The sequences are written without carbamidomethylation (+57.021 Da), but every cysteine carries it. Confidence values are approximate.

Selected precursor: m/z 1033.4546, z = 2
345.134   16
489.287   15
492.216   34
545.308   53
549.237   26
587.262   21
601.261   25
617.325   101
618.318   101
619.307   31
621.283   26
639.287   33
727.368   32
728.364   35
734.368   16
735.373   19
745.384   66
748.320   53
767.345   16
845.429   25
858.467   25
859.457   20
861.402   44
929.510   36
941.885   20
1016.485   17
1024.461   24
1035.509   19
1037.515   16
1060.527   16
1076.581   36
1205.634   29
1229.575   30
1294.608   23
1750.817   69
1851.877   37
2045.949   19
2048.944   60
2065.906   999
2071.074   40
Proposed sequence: EEASAMEEEMALAEEQLR (probable)
Formula: C83H136N22O35S2 | Theoretical neutral mass: 2064.8980 Da | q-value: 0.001 | Organism: Homo sapiens | Measured neutral mass: 2064.895 Da
Annotated peaks:
- 545.31: y4+
- 727.37: y6-H2O+
- 728.36: y6-NH3+
- 745.38: y6+
- 858.47: y7+
- 929.51: y8+
- 1024.46: precursor-H2O++
- 1060.53: y9+
- 2065.91: precursor+

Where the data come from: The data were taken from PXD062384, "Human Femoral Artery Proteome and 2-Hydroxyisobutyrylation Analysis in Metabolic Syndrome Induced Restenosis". Sample from Homo sapiens. Cleaved with trypsin. Spectrometer: timsTOF Pro. Fragment peaks have been charge-reduced to 1+ wherever their charge could be determined.